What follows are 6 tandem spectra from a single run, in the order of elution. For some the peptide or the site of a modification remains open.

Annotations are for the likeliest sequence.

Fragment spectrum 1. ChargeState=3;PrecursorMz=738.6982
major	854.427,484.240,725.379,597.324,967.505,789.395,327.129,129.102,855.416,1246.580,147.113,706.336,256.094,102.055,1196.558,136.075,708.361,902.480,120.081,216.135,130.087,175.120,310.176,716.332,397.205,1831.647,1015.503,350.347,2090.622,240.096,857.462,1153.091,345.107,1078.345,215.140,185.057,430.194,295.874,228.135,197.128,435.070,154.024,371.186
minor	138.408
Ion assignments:
y1 +K	147.113
y2 +Y	310.176
y3 +S	397.205
y4 +S	484.240
y5 +I	597.324
y6 +Q	725.379
y7 +E	854.427
y8 +I	967.505
y10 +NN(+0.98)	1196.558
b2 +SK	216.135
b7	789.395
b8 +I	902.480
b11 +DNN(+0.98)	1246.580
y1-H2O	129.102
y1-NH3	130.087
y6-NH3	708.361
int. LT-H2O	197.128
int. LT	215.140
E immonium	102.055
Y immonium	136.075
Peptide: SKELTTEIDNN(+0.98)IEQISSYK via the M+1 peak
Probability correct: 0.60
Not ruled out: SKELTTEIDN(+0.98)NIEQISSYK via the M+1 peak (confidence 0.25)
Species: Homo sapiens

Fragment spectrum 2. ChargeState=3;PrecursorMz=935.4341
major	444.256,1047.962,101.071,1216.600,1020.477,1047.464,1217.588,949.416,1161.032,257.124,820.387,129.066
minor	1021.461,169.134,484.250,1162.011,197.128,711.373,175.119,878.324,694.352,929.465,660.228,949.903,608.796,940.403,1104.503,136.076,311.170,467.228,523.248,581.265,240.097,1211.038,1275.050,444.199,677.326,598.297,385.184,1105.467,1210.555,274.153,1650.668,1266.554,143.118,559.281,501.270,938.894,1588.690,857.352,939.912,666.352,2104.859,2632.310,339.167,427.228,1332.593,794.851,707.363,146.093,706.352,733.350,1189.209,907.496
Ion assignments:
y1 +R	175.119
y4 +PTA	444.256
y5 +D	559.281
y6 +F	706.352
y7 +N	820.387
y9 +AE	1020.477
y11 +PV	1216.600
y11(2+)	608.796
y17(2+)	949.416
y19(2+) +PV	1047.464
y21(2+) +NL	1161.032
y22(2+) +V	1210.555
b2 +GA	129.066
b3 +Q	257.124
b4 +Q	385.184
b5 +V	484.250
b6 +N	598.297
b7 +L	711.373
b9 +PV	907.496
b15	1588.690
y4-NH3	427.228
y17-H2O(2+)	940.403
b3-NH3	240.097
b5-NH3	467.228
b6-NH3	581.265
b7-NH3	694.352
a2	101.071
int. PV-CO	169.134
int. PV	197.128
y19(2+) M+1	1047.962
Peptide: GAQQVNLPVPEGC(+57.02)TDPVAENFDPTAR + a sodium ion in place of a proton (+21.982 Da) (site open)
Probability correct: 0.90
Species: Arabidopsis thaliana

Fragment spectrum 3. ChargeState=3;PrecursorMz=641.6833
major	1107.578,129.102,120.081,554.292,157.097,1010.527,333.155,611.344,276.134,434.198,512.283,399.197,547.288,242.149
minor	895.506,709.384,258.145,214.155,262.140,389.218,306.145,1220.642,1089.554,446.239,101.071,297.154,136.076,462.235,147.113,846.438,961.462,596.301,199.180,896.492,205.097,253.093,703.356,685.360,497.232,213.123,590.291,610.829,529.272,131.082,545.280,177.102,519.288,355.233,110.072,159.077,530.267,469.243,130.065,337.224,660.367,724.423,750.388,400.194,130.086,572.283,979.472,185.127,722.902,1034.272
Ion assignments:
y1 +K	147.113
y2 +D	262.140
y3 +H	399.197
y4 +L	512.283
y5 +V	611.344
y6 +I	724.423
y8 +GN	895.506
y9 +N(+0.98)	1010.527
y10 +P	1107.578
y10(2+)	554.292
y11(2+) +L	610.829
b2 +GV	157.097
b3 +T	258.145
b5 +GF	462.235
b6 +Q	590.291
y1-NH3	130.086
y10-H2O	1089.554
y10-H2O(2+)	545.280
y13-NH3(2+)	722.902
b4-H2O	297.154
b6-H2O	572.283
b7-H2O	685.360
b9-NH3	896.492
a2	129.102
int. TG-CO	131.082
int. TG	159.077
int. GF-CO	177.102
int. GF	205.097
int. QI-CO	214.155
int. QI	242.149
int. HD	253.093
int. FQ	276.134
int. TGF	306.145
int. GFQ	333.155
int. QIL	355.233
int. FQI	389.218
int. GFQI	446.239
int. PN(+0.98)GNI	497.232
int. PN(+0.98)GNIV	596.301
Q immonium	101.071
H immonium	110.072
F immonium	120.081
Peptide: GVTGFQILPN(+0.98)GNIVLHDK
Probability correct: 0.95
Modified residues: deamidation on N10; Chemical formula: C87H139N23O26; Theoretical neutral mass: 1922.0262 Da; Intensity explained: 81%; Bond coverage: 14 of 17; Stretches of unproven order: G1-V2, G4-F5, G11-N12

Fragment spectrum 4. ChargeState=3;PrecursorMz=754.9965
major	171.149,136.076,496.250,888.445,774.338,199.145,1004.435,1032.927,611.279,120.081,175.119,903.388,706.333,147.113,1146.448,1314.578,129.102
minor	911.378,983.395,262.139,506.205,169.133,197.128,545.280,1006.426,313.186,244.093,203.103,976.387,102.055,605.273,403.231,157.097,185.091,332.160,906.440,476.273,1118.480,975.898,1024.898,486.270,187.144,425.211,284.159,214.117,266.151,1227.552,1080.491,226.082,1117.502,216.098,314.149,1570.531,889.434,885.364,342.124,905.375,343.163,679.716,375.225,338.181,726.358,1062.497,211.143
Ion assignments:
y1 +R	175.119
y2 +Y	338.181
y3 +S	425.211
y4 +A	496.250
y5 +D	611.279
y6 +Y	774.338
y7 +E	903.388
y8 +T	1004.435
y9 +I	1117.502
y15(2+)	911.378
y16(2+) +E	975.898
y17(2+) +N	1032.927
b2 +VV	199.145
b3 +N	313.186
b9	983.395
y7-H2O	885.364
a2	171.149
int. VN	214.117
int. NE-CO	216.098
int. NE-H2O	226.082
int. NE	244.093
int. VNE	343.163
E immonium	102.055
F immonium	120.081
Y immonium	136.076
Peptide: VVNEGEFGEYITEYDASYR with a sodium ion in place of a proton (+21.982 Da); the site is not settled
Probability correct: 0.90

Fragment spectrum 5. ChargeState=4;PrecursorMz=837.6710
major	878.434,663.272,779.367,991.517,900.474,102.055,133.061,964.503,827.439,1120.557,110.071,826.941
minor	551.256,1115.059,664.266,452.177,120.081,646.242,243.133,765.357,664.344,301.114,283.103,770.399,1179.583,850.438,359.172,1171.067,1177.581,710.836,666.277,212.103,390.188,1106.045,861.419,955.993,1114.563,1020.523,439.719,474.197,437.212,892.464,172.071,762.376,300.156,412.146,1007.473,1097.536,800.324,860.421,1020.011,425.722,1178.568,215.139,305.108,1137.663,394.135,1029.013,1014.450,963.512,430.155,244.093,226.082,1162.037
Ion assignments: -
Peptide: unidentified

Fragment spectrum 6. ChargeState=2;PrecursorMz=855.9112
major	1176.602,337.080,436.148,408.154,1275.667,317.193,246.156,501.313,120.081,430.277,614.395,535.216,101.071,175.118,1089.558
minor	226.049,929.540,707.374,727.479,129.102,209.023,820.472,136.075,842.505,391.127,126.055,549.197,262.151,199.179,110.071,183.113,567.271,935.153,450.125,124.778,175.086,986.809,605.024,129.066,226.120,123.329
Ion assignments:
y1 +R	175.118
y2 +A	246.156
y3 +A	317.193
y4 +L	430.277
y5 +A	501.313
y6 +L	614.395
y7 +I	727.479
y8 +D	842.505
y9 +S	929.540
y10 +C(+57.02)	1089.558
y11 +S	1176.602
y12 +V	1275.667
b2 +C(+47.98)G	209.023
b3 +Q	337.080
b4 +V	436.148
b5 +V	535.216
a4	408.154
int. SC(+57.02)SD	450.125
Q immonium	101.071
Peptide: C(+47.98)GQVVSC(+57.02)SDILALAAR
Probability correct: 0.85
Modified residues: trioxidation on C1 and carbamidomethylation on C7; Chemical formula: C68H119N21O26S2; Theoretical neutral mass: 1709.8077 Da; Intensity explained: 78%; Bond coverage: 14 of 15; Stretches of unproven order: C1-G2

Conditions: Organisms in this study: Physcomitrium patens and Arabidopsis thaliana. Digestion protease: trypsin. MS instrument: Q Exactive.